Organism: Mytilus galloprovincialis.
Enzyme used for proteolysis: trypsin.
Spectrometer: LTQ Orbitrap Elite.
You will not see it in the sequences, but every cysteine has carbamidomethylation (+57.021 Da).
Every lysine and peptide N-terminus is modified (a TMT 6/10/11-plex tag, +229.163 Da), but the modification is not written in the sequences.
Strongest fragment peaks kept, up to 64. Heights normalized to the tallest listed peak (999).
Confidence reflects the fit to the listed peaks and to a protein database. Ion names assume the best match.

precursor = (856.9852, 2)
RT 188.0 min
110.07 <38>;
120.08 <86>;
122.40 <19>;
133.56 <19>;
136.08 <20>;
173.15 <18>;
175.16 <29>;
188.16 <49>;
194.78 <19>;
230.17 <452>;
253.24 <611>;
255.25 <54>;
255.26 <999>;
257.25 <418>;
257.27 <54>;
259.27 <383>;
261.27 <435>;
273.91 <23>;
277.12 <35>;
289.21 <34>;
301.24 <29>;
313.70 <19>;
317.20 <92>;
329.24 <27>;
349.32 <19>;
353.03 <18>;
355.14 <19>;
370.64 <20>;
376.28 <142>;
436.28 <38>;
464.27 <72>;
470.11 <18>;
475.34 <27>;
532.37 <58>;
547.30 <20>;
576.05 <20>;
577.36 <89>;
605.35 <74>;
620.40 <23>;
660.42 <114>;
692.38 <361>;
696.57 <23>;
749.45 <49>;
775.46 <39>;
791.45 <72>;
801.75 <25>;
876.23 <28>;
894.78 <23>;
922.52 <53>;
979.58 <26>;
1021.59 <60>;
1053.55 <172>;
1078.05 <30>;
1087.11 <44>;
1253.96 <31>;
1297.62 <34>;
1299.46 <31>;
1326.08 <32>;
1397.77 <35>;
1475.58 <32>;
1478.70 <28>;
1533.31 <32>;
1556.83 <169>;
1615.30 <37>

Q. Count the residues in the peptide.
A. 11 residues long.

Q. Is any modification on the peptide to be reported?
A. Nope.

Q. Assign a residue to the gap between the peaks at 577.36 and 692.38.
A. Difference 115.02, in line with aspartate (D) (residue mass 115.03).

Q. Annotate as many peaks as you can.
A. y1 +K 376.28 | y2 +V 475.34 | y3 +G 532.37 | y4 +Q 660.42 | y5 +D 775.46 | y6 +F 922.52 | y7 +V 1021.59 | b1 +S 317.20 | b2 +F 464.27 | b3 +L 577.36 | b4 +D 692.38 | b5 +V 791.45 | b7 +FD 1053.55 | a1 289.21 | a2 436.28 | imm F 120.08 | tag ion 230.17

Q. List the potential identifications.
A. SFLDVFDQGVK
Chance of being right: 99%